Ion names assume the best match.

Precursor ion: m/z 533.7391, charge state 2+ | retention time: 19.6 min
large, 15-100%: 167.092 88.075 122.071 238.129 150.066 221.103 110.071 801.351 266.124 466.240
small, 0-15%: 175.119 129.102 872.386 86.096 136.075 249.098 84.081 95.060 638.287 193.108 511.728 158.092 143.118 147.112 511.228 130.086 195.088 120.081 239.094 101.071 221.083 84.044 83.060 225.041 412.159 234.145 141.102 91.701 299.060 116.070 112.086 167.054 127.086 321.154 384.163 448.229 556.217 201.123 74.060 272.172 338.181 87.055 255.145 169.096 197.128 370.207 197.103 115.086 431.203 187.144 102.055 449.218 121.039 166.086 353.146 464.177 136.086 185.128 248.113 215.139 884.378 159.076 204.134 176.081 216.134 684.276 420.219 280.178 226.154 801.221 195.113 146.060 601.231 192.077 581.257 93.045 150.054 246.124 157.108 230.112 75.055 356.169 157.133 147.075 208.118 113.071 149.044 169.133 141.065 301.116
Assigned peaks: 175.119: y1; 338.181: y2; 466.240: y3; 638.287: y5; 801.351: y6; 872.386: y7; 195.088: b1; 266.124: b2; 601.231: b5; 157.108: y1-H2O; 158.092: y1-NH3; 321.154: y2-NH3; 448.229: y3-H2O; 449.218: y3-NH3; 248.113: b2-H2O; 167.092: a1; 238.129: a2; 464.177: YGDQ internal; 84.044: Imm-Q-NH3; 101.071: Imm-Q; 110.071: Imm-H; 112.086: Imm-R-NH3; 136.075: Imm-Y
Putative peptide: [Carbamidomethyl]-HAYGDQYR
Match confidence: 0.75
Other contenders: H[Carbamidomethyl]AYGDQYR (0.15)
Too few site-determining ions to place the modification firmly.
Neutral mass: 1065.464 Da

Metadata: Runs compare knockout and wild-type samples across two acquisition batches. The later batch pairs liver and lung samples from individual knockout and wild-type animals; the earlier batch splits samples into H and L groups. Digest: trypsin. Acquired with HCD fragmentation.